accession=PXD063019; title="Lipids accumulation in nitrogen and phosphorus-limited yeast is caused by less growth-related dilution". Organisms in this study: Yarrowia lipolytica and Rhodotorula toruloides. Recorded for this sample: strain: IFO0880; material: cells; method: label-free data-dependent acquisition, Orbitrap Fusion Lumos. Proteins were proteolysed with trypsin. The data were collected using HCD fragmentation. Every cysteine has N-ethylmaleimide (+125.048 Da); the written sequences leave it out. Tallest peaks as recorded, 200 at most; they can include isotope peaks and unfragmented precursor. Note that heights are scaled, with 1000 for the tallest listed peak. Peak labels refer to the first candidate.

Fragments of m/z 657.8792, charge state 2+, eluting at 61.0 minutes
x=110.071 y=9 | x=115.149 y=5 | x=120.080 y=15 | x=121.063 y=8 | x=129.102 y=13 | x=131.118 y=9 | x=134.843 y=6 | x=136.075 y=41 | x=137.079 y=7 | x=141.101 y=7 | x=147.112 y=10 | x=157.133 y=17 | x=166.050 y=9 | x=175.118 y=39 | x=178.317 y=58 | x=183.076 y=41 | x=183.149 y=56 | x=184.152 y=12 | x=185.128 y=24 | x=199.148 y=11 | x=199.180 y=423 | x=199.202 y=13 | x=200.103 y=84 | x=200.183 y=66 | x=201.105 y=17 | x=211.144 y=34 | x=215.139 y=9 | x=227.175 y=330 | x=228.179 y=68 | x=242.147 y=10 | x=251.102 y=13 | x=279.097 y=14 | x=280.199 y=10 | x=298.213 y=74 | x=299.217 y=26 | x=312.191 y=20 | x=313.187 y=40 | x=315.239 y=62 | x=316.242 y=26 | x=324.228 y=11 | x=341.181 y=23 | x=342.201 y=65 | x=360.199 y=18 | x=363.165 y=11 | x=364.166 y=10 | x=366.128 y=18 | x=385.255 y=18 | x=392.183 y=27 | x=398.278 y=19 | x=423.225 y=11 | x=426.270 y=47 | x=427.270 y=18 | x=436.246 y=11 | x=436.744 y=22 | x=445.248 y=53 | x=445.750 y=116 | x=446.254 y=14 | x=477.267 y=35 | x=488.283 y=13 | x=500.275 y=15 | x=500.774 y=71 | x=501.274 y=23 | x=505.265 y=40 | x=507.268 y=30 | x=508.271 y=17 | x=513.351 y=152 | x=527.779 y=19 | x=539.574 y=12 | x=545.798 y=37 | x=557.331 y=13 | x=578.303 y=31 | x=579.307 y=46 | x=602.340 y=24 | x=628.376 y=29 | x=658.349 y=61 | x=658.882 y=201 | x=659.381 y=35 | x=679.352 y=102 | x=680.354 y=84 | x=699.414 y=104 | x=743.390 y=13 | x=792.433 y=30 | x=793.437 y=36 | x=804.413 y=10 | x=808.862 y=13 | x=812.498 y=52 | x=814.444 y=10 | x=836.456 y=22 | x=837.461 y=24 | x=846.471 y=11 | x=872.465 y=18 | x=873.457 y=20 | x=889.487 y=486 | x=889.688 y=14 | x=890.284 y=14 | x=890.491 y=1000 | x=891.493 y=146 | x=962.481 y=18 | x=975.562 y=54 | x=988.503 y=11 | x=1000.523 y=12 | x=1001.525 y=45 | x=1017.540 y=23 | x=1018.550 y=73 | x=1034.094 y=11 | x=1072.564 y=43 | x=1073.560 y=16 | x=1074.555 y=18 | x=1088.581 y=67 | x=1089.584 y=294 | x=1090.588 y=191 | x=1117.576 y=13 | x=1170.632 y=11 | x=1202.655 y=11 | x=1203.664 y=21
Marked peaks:
175.118: y1
360.199: y3
507.268: y4
578.303: y5
679.352: y6
792.433: y7
889.487: y8
445.248: y8++
1017.540: y9
1088.581: y10
227.175: b2
298.213: b3
426.270: b4
872.465: y8-NH3
436.246: y8-H2O++
1000.523: y9-NH3
500.275: y9-H2O++
280.199: b3-H2O
199.180: a2
398.278: a4
312.191: internal-PIT
313.187: internal-IAQ
120.080: immonium F
200.183: a2 M+1
228.179: b2 M+1
299.217: b3 M+1
427.270: b4 M+1
508.271: y4 M+1
680.354: y6 M+1
Proposed sequence: LIAQPITAFNAR 99%
Chemical formula: C60H99N17O16 | Calculated mass: 1313.7456 Da | Share of listed intensity explained: 35% | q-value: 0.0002 | Residues the ladder does not order: N10-A11